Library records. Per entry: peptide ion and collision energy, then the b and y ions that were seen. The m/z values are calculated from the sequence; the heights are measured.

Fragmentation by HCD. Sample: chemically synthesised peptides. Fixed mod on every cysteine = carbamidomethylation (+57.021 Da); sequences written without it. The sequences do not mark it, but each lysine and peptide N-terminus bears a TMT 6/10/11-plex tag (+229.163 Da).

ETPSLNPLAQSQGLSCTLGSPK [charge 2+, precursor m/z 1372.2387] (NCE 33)
359.2128;0.21[b1] 376.2757;0.24[y1] 460.2605;0.36[b2]
473.3285;1.00[y2] 560.3605;0.21[y3] 617.3820;0.39[y4]
644.3453;0.15[b4] 730.4661;0.18[y5] 757.4293;0.24[b5]
831.5137;0.09[y6] 871.4723;0.82[b6] 937.0062;0.09[y16^2]
968.5250;0.03[b7] 991.5444;0.12[y7] 1078.5764;0.18[y8]
1081.6091;0.18[b8] 1142.6121;0.06[y20^2] 1152.6462;0.18[b9]
1191.6605;0.09[y9] 1248.6819;0.15[y10] 1280.7048;0.12[b10]
1376.7405;0.09[y11] 1463.7726;0.12[y12] 1591.8312;0.06[y13]
1873.0050;0.06[y16]

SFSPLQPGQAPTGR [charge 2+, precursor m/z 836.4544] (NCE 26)
175.1190;0.11[y1] 232.1404;0.04[y2] 317.2022;0.41[b1]
333.1881;0.02[y3] 430.2408;0.25[y4] 464.2707;0.42[b2]
501.2780;0.15[y5] 551.3027;0.79[b3] 561.3067;0.03[y11^2]
629.3365;0.03[y6] 648.3555;0.02[b4] 686.3580;0.06[y7]
761.4395;0.28[b5] 783.4108;1.00[y8]

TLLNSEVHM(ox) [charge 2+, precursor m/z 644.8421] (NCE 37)
166.0532;0.14[y1] 303.1122;0.22[y2] 331.2179;0.10[b1]
402.1806;0.05[y3] 444.3019;0.15[b2] 557.3860;0.21[b3]
562.3191;0.06[b8^2] 671.4290;0.21[b4] 758.4610;0.25[b5]
887.5035;1.00[b6] 986.5720;0.45[b7]

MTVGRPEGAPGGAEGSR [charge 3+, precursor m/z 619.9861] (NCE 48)
160.0899;0.01[y3^2] 175.1190;1.00[y1] 262.1510;0.08[y2]
319.1725;0.89[y3] 361.2107;0.61[b1] 365.6776;0.11[y8^2]
387.7283;0.16[b5^2] 436.2547;0.02[b6^2] 448.2150;0.09[y4]
462.2584;0.80[b2] 500.7760;0.11[b7^2] 519.2521;0.06[y5]
529.2867;0.10[b8^2] 561.3268;0.40[b3] 564.8053;0.18[b9^2]
576.2736;0.14[y6] 613.3317;0.03[b10^2] 618.3483;0.22[b4]
620.8051;0.01[y13^2] 633.2951;0.40[y7] 641.8424;0.08[b11^2]
649.3158;0.02[y14^2] 670.3531;0.31[b12^2] 698.8500;0.01[y15^2]
705.8717;0.05[b13^2] 730.3478;0.51[y8] 749.3738;0.03[y16^2]
770.3930;0.03[b14^2] 774.4493;0.02[b5] 801.3849;0.08[y9]
842.4197;0.04[b16^2] 858.4064;0.31[y10] 987.4490;0.08[y11]
1084.5018;0.35[y12] 1128.6033;0.01[b9]

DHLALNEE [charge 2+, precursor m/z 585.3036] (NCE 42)
148.0604;0.04[y1] 277.1030;0.01[y2] 333.6923;0.29[b4^2]
345.1971;0.22[b1] 390.2343;0.01[b5^2] 447.2558;0.01[b6^2]
482.2561;1.00[b2] 595.3401;0.27[b3] 666.3773;0.27[b4]
779.4613;0.03[b5] 893.5042;0.01[b6]

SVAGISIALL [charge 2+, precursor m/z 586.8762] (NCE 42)
132.1019;0.06[y1] 245.1860;0.14[y2] 317.2022;0.11[b1]
416.2707;0.16[b2] 487.3078;0.27[b3] 544.3292;0.60[b4]
629.4232;0.11[y6] 657.4133;0.46[b5] 744.4453;1.00[b6]
857.5294;0.10[b7] 928.5665;0.12[b8]

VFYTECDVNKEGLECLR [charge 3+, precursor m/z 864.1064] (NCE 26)
175.1190;0.18[y1] 288.2030;0.01[y2] 329.2386;0.33[b1]
448.2337;0.13[y3] 476.3070;0.13[b2] 577.2762;0.03[y4]
617.3448;0.06[y8^2] 639.3704;0.10[b3] 674.3662;0.09[y9^2]
723.9005;1.00[y10^2] 740.4180;0.07[b4] 747.3818;0.23[y6]
857.9474;0.12[b10^2] 861.4293;0.20[y12^2] 869.4606;0.11[b5]
922.4687;0.36[b11^2] 925.9506;0.06[y13^2] 976.4744;0.16[y14^2]
1007.5214;0.13[b13^2] 1029.4913;0.03[b6] 1058.0060;0.20[y15^2]
1072.0427;0.23[b14^2] 1131.5403;0.65[y16^2] 1144.5182;0.35[b7]
1152.0581;0.10[b15^2] 1208.6001;0.18[b16^2] 1243.5867;0.03[b8]
1347.7252;0.03[y9]

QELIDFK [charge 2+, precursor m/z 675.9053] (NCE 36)
358.2288;0.36[b1] 376.2757;0.24[y1] 487.2714;0.52[b2]
523.3442;1.00[y2] 600.3555;0.44[b3] 638.3711;0.37[y3]
713.4395;0.29[b4] 751.4551;0.25[y4] 828.4664;0.81[b5]
864.5392;0.22[y5] 975.5349;0.13[b6] 993.5818;0.29[y6]